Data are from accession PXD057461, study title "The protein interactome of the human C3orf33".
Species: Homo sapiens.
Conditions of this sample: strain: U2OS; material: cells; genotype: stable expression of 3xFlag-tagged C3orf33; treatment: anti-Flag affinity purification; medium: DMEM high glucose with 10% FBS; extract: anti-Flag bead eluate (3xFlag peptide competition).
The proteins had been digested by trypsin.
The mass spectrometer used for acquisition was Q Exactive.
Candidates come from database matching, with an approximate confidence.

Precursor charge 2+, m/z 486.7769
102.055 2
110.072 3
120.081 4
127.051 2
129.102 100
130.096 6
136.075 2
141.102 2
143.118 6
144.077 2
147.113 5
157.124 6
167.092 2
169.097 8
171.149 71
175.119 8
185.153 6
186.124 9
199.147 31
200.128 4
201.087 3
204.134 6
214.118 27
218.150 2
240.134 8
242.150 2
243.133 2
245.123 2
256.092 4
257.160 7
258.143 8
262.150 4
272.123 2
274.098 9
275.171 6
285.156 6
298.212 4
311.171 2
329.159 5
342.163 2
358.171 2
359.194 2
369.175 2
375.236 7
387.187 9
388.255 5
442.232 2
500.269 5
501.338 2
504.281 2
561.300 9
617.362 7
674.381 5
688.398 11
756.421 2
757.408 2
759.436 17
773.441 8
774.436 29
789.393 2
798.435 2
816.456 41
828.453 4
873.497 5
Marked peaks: Imm-E (102.055), a1 (129.102), y1 (175.119), a2 (186.124), internal-AE (201.087), b2 (214.118), internal-EI (243.133), y2-NH3 (245.123), a3 (257.160), y2 (262.150), internal-AAE (272.123), b3 (285.156), y3 (375.236), y5 (617.362), y6 (688.398), y7 (759.436), b8 (798.435), y8 (816.456)
Top candidate: [+57.0215]-VGAAEIISR 0.85
PTMs: carbamidomethylation on the N-terminus | Chemical formula: C41H73N13O14 | Monoisotopic mass: 971.5400 Da | Precursor mass error: -0.8 ppm | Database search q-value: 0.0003 | Neutral mass: 971.539 Da | Residues the ladder does not order: E5-I6